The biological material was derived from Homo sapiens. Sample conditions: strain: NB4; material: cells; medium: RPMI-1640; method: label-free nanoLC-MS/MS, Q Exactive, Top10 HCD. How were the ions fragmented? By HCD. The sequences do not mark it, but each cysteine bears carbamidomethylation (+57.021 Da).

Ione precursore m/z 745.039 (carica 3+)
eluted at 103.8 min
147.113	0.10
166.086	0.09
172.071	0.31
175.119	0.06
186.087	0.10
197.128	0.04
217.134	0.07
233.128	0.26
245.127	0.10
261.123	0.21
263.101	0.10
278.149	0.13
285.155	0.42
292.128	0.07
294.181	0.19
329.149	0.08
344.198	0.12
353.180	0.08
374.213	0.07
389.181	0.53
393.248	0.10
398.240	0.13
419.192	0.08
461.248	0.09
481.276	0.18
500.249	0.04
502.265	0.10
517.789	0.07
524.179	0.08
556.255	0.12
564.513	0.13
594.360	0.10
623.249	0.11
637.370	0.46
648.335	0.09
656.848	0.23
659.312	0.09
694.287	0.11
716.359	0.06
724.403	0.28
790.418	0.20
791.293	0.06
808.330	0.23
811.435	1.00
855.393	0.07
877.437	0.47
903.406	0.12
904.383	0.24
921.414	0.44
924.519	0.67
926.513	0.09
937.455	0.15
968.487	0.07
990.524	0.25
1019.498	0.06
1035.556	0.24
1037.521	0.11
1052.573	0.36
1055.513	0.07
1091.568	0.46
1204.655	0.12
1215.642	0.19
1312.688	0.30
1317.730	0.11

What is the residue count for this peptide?
A total of 19 residues.

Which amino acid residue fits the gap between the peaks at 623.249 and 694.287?
A residue mass of 71.037, that of alanine (A), matches the observed gap of 71.038.

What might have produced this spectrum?
1. FDTCVANLPYQISSPFVFK, probability 99%

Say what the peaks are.
y1 at 147.113 | int AN at 186.087 | y3++ at 197.128 | int PF-CO at 217.134 | int PY-CO at 233.128 | int PF at 245.127 | int PY at 261.123 | b2 at 263.101 | int VAN at 285.155 | int YQ at 292.128 | y2 at 294.181 | int PFV at 344.198 | int PYQ at 389.181 | y3 at 393.248 | int VANL at 398.240 | int SSPF at 419.192 | int LPYQ at 502.265 | y9-H2O++ at 517.789 | b4 at 524.179 | b5 at 623.249 | y5 at 637.370 | y11-NH3++ at 648.335 | y11++ at 656.848 | b6 at 694.287 | y6 at 724.403 | b7 at 808.330 | y7 at 811.435 | b8-H2O at 903.406 | b8-NH3 at 904.383 | b8 at 921.414 | y8 at 924.519 | y9-NH3 at 1035.556 | y9 at 1052.573 | y10 at 1215.642 | y11 at 1312.688

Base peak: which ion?
The peak at m/z 811.435 is y7: the last 7 residues (SSPFVFK), charge 1+.